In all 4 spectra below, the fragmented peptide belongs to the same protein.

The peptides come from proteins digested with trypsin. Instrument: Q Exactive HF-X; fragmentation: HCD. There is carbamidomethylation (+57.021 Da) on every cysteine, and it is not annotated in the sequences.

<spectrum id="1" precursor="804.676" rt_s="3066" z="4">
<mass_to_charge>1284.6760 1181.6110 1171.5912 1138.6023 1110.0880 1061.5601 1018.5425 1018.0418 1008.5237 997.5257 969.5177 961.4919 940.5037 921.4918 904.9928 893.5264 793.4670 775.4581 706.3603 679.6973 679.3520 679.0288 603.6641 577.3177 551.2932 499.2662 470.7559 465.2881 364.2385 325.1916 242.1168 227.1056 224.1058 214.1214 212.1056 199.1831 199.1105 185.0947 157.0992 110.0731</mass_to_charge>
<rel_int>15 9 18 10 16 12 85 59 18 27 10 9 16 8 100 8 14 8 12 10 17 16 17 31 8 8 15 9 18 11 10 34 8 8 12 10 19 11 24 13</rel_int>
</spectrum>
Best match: ILHTLTNM(+15.99)GPSPEPNLTVLYSSKEPTGFR
Match probability: 99%
Runners-up: -
Marked peaks: imm H 110.0731, int PS-CO 157.0992, int PS 185.0947, int PT 199.1105, a2 199.1831, int PN 212.1056, int GPS-H2O 224.1058, int PE 227.1056, int GPS 242.1168, int PNL 325.1916, b3 364.2385, b4 465.2881, b8++ 470.7559, b9++ 499.2662, int PEPNL 551.2932, y5 577.3177, y16+++ 603.6641, y18+++ 679.0288, y6 706.3603, b7-H2O 775.4581, b7 793.4670, y16++ 904.9928, y8 921.4918, b8 940.5037, y17++ 969.5177, b9 997.5257, y9 1008.5237, y18++ 1018.0418, y18++ isotope 1018.5425, y19++ 1061.5601, y20++ 1110.0880, y21++ 1138.6023, y10 1171.5912, b11 1181.6110, y11 1284.6760

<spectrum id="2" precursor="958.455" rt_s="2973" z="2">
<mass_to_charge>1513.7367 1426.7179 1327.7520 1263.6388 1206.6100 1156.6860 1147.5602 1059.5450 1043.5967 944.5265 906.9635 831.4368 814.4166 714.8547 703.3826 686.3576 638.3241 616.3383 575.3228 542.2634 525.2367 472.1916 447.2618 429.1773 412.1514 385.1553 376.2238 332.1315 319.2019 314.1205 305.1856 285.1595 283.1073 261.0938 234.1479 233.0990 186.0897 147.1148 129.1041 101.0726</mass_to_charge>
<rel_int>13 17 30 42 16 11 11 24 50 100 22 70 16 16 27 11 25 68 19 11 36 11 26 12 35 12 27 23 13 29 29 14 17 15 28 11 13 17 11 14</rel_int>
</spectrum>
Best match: EMAASYGFDISQPAETAK
Match probability: 99%
Runners-up: -
Marked peaks: imm Q 101.0726, y1-H2O 129.1041, y1 147.1148, a2 233.0990, b2 261.0938, b3-H2O 314.1205, y3 319.2019, b3 332.1315, b4-H2O 385.1553, b5-H2O 472.1916, y6 616.3383, y8 831.4368, y10 1059.5450, y11 1206.6100, y12 1263.6388, y14 1513.7367

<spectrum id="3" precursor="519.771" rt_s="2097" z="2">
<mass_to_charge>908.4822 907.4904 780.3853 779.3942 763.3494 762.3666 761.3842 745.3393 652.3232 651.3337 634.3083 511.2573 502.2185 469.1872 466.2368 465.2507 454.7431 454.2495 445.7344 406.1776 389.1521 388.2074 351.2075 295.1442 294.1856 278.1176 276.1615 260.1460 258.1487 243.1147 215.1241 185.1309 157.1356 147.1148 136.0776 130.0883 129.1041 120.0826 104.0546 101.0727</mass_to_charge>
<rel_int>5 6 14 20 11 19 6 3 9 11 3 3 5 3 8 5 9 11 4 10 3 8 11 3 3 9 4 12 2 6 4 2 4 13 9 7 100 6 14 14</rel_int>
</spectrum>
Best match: MKQWNGFK
Match probability: 99%
Runners-up: -
Marked peaks: imm Q 101.0727, imm M 104.0546, imm F 120.0826, y1-H2O 129.1041, y1-NH3 130.0883, y1 147.1148, b2 260.1460, y2 294.1856, y3 351.2075, b3 388.2074, y7-NH3++ 445.7344, y7++ 454.2495, y4 465.2507, precursor-NH3++ 511.2573, y5-NH3 634.3083, y5 651.3337, y6-NH3 762.3666, y6 779.3942, y7 907.4904

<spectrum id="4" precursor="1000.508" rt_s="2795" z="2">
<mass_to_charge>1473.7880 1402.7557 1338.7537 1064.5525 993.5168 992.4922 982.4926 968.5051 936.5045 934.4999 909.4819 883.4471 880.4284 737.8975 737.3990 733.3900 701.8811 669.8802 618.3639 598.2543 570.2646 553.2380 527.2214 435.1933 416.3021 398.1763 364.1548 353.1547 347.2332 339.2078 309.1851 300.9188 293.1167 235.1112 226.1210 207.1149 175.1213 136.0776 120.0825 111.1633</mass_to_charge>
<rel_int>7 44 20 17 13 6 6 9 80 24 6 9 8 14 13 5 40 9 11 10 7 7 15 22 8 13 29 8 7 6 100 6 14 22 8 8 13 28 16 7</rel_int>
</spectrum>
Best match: YAYEAPQLALM(+15.99)DSDLKR
Match probability: 99%
Runners-up: -
Marked peaks: imm Y 136.0776, y1 175.1213, a2 207.1149, int PQ 226.1210, b2 235.1112, int YE 293.1167, int PQL 339.2078, int AYE 364.1548, b3 398.1763, y3 416.3021, int AYEA 435.1933, b4 527.2214, a5 570.2646, b5 598.2543, y5 618.3639, y12-CH4SO++ 669.8802, y12++ 701.8811, y6 733.3900, y13++ 737.3990, y13++ isotope 737.8975, y7 880.4284, y15++ 883.4471, precursor-CH4SO++ 968.5051, y8 993.5168, y9 1064.5525, y12-CH4SO 1338.7537, y12 1402.7557, y13 1473.7880

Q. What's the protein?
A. Formate acetyltransferase (pflB, A0AAW9KBM5, Carnobacterium maltaromaticum).

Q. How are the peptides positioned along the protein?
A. MKQWNGFK (1-8), EMAASYGFDISQPAETAK (224-241), ILHTLTNMGPSPEPNLTVLYSSKEPTGFR (345-373), YAYEAPQLALMDSDLKR (493-509).

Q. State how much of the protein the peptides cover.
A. Coverage 10% (72/748 residues).